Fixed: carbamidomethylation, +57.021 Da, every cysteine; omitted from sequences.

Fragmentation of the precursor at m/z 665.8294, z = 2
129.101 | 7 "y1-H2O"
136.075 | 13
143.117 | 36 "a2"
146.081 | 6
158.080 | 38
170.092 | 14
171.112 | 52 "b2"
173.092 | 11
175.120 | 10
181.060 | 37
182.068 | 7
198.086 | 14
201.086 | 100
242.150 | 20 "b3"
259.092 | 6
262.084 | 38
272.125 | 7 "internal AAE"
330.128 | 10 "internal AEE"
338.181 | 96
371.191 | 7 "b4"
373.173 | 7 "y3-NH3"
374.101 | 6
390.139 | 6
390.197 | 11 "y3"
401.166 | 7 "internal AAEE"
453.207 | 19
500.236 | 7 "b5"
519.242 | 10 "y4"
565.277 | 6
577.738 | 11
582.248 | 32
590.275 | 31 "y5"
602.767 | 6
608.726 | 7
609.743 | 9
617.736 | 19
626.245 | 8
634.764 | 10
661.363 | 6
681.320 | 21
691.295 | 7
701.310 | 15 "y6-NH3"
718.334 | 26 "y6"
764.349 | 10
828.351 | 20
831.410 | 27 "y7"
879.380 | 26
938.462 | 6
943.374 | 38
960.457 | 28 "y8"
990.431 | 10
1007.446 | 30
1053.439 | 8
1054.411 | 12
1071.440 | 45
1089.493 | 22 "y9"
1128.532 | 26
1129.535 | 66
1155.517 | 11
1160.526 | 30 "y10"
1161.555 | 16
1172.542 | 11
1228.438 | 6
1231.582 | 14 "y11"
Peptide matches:
1) VAAEEIQAENEK | 99%
Mods: none | Chemical formula: C55H91N15O23 | Mass error: +2.3 ppm | Cleavages seen: 9 of 11 | Protein: NF-kappa-B-activating protein C-terminal domain-containing protein (let-504, Q966L6) | Observed mass: 1329.644 Da | Order taken from the database: N10-K12

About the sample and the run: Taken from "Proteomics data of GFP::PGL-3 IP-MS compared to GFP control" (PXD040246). The sample analysed here came from Caenorhabditis elegans. Recorded for this sample: material: embryos; treatment: heat stress (26 °C); extract: GFP-Trap immunoprecipitation. Protein digestion was performed with trypsin. Tandem mass spectra were obtained on Orbitrap Exploris 480 by means of HCD fragmentation.